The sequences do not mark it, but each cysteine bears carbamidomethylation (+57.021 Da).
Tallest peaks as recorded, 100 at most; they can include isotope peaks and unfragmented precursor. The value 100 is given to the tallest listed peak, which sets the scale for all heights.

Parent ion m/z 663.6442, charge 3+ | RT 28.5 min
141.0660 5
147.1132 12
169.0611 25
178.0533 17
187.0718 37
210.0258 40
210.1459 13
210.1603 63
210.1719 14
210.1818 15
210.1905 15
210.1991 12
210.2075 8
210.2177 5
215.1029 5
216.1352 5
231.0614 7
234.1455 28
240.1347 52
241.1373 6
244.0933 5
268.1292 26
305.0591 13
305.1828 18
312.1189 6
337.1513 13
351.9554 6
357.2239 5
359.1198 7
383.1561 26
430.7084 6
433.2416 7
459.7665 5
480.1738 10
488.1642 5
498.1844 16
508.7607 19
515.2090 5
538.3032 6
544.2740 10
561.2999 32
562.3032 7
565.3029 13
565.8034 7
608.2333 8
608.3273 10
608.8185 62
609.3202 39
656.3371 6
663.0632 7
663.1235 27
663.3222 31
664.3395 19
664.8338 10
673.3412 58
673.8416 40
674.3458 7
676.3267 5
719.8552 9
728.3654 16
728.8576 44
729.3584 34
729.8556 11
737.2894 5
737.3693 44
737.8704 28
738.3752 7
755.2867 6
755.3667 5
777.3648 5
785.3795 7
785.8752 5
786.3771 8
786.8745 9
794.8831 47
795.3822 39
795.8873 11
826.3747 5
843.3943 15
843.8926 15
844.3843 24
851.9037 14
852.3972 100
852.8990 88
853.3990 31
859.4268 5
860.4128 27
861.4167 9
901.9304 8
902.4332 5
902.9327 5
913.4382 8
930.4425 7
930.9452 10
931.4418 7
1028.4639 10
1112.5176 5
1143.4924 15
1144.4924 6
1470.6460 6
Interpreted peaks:
y1 +K 147.1132
y2 +S 234.1455
y3 +A 305.1828
y4 +Q 433.2416
y5 +Q 561.2999
y6 +N[+0.9840] 676.3267
y8 +PS 860.4128
y8++ 430.7084
y9++ +R 508.7607
y10++ +L 565.3029
y11++ +S 608.8185
y12++ +E 673.3412
y13++ +Q 737.3693
y14++ +D 794.8831
y15++ +D 852.3972
y16++ +V 901.9304
y17++ +G 930.4425
b2 +EG 187.0718
y2-H2O 216.1352
y5-NH3 544.2740
y8-NH3 843.3943
y13-H2O++ 728.3654
y13-NH3++ 728.8576
y14-NH3++ 786.3771
b2-H2O 169.0611
b3-H2O 268.1292
b4-H2O 383.1561
b5-H2O 498.1844
b7-H2O 755.2867
int. VD 215.1029
int. DD 231.0614
int. DQ 244.0933
int. SLR 357.2239
int. DDQ 359.1198
int. DDQE 488.1642
y5 M+1 562.3032
y10++ M+1 565.8034
y11++ M+1 609.3202
y12++ M+1 673.8416
y12++ M+2 674.3458
y13-NH3++ M+1 729.3584
y13-NH3++ M+2 729.8556
y13++ M+1 737.8704
y13++ M+2 738.3752
y14-NH3++ M+1 786.8745
y14++ M+1 795.3822
y14++ M+2 795.8873
y15++ M+1 852.8990
y15++ M+2 853.3990
y8 M+1 861.4167
y16++ M+1 902.4332
y16++ M+2 902.9327
y17++ M+1 930.9452
y17++ M+2 931.4418
Peptide: EGVDDQESLRPSN[+0.9840]QQASK
ID confidence: high
Mods: deamidation on N13
Monoisotopic mass: 1987.9083 Da
Bond coverage: 16 of 17

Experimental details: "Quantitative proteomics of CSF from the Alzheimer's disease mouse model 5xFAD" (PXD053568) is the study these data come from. The sample derives from Mus musculus. Proteolysis was carried out with trypsin. Fragmentation by HCD; spectra measured on Q Exactive HF.